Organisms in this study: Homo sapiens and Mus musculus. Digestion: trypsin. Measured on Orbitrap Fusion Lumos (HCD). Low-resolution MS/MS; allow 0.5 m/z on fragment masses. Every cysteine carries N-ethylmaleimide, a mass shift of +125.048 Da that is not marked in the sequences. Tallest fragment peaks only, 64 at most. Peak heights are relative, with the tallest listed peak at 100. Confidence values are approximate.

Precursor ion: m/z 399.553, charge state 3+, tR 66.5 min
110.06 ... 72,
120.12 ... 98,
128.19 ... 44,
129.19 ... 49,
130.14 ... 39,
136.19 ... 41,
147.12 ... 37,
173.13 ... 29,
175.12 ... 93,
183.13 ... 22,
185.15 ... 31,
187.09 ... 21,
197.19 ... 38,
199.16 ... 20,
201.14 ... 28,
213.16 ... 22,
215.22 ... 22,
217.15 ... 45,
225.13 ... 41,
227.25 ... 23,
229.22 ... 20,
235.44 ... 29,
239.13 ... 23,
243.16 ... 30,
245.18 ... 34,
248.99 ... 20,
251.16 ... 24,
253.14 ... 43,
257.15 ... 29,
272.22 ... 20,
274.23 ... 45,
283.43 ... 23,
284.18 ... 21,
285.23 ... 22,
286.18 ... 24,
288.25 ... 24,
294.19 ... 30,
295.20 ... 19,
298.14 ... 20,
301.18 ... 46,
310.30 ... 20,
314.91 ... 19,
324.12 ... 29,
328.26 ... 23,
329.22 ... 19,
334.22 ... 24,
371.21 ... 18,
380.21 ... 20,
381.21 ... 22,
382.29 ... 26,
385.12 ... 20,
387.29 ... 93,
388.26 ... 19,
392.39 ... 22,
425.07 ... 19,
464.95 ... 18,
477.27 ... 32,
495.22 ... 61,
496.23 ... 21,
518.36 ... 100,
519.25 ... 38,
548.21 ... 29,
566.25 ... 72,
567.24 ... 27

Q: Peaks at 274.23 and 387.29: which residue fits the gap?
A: A difference of 113.06 is observed; it matches leucine or isoleucine (L/I), residue mass 113.08.

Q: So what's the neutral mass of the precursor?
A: Mass (neutral) 1195.637 Da, computed as (m/z − 1.00728) × 3.

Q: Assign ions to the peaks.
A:
110.06: imm(H)
175.12: y1
225.13: b2-H2O
243.16: b2
257.15: y2-NH3
274.23: y2
380.21: b3
387.29: y3
388.26: y3 iso1
495.22: b4
496.23: b4 iso1
518.36: y4
519.25: y4 iso1
566.25: b5
567.24: b5 iso1

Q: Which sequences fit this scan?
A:
- (ac)-SLHDAIMIVR - 85%

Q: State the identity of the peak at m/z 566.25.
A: What appears at m/z 566.25 is b5, namely the first 5 residues (SLHDA), charge 1+.